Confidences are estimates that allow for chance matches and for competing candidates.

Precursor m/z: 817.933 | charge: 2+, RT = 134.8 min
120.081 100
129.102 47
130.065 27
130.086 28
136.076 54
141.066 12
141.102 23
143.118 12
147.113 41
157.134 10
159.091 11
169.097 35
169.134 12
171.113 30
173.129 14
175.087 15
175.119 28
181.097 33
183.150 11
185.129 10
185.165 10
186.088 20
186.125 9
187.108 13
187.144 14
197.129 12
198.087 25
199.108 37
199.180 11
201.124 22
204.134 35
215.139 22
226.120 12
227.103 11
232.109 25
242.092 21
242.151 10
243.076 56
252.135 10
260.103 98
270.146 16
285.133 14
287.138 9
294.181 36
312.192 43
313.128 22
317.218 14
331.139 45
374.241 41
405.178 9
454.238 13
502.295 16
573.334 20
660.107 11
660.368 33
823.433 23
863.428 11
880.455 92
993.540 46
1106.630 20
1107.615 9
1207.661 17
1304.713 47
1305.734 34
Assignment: GW(ox)APTLLGYSAQGLGK [75%]
Neutral mass: 1633.851 Da
Marked peaks: 129.102: y1-18, 130.086: y1-17, 136.076: Y immonium, 141.102: internal-AP-28, 143.118: internal-LG-28, 147.113: y1, 159.091: W immonium, 169.097: internal-AP, 171.113: internal-LG, 181.097: internal-PT-18, 186.088: internal-QG, 186.125: y2-18, 187.108: y2-17, 187.144: internal-TL-28, 197.129: internal-TL-18, 199.108: internal-PT, 204.134: y2, 215.139: internal-TL, 232.109: a2, 242.092: b2-18, 252.135: internal-APT-18, 260.103: b2, 270.146: internal-APT, 294.181: internal-PTL-18, 312.192: internal-PTL, 313.128: b3-18, 317.218: y3, 331.139: b3, 374.241: y4, 502.295: y5, 573.334: y6, 660.368: y7, 823.433: y8, 863.428: y9-17, 880.455: y9, 993.540: y10, 1106.630: y11, 1207.661: y12, 1304.713: y13

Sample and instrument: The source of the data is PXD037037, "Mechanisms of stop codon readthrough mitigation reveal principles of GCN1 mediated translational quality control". Species in the dataset: Caenorhabditis elegans and Homo sapiens. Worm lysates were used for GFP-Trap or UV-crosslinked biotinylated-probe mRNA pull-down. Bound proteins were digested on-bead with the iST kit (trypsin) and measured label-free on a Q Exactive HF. enzyme=trypsin. Acquisition: HCD on Q Exactive HF.